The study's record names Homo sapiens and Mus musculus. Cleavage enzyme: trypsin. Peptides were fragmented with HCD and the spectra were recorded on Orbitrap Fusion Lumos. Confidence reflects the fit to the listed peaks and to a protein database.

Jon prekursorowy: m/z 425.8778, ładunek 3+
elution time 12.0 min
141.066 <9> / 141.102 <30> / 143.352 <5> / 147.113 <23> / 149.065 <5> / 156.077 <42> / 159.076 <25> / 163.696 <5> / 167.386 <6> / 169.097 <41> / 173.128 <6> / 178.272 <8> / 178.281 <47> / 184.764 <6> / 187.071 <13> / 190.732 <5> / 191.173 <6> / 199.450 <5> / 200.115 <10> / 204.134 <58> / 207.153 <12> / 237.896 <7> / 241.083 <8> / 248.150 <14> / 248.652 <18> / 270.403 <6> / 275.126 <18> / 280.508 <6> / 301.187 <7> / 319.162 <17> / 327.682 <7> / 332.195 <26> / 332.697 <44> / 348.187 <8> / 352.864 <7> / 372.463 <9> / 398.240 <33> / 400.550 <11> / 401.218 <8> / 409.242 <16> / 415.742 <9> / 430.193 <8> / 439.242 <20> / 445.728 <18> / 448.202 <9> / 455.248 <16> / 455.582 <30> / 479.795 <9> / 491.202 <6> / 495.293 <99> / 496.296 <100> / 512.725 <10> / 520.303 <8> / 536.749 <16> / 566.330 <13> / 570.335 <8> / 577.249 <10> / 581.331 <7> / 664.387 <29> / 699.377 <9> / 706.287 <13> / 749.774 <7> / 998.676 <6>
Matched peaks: 147.113: y1; 200.115: b1; 204.134: y2; 319.162: y3; 430.193: y4-H2O; 448.202: y4; 536.749: b8^2; 570.335: b4; 577.249: y5; 699.377: b5; 706.287: y6
Best match: (+43.01)-RKLEEEEDGK
How sure: 50%